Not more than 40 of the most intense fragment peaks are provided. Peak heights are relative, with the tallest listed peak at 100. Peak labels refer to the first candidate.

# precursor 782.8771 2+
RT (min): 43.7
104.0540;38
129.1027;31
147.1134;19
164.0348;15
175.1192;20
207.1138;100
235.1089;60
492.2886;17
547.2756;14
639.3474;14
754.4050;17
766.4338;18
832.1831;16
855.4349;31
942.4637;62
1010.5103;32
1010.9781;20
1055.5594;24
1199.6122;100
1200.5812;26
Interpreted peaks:
y1 +K 147.1134
y4 +TMI 492.2886
y5 +F 639.3474
y7 +TD 855.4349
y8 +S 942.4637
y9 +L 1055.5594
y11 +GS 1199.6122
b2 +SF 235.1089
y1-H2O 129.1027
a2 207.1138
M immonium 104.0540
Rank 1: SFMGSLSTDFTMIK
Probability: 99%
Modifications: none
Theoretical neutral mass: 1563.7313 Da
Matched intensity: 74%
Bonds covered: 8 of 13
Precursor neutral mass: 1563.740 Da
Order not shown by the fragments: S1-F2, G4-S5, T8-D9, T11-I13

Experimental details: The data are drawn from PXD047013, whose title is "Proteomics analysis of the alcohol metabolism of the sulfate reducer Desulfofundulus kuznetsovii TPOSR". Sample species: Desulfofundulus sp. TPOSR. Digestion: trypsin. Spectra from Orbitrap Exploris 480, fragmentation method HCD.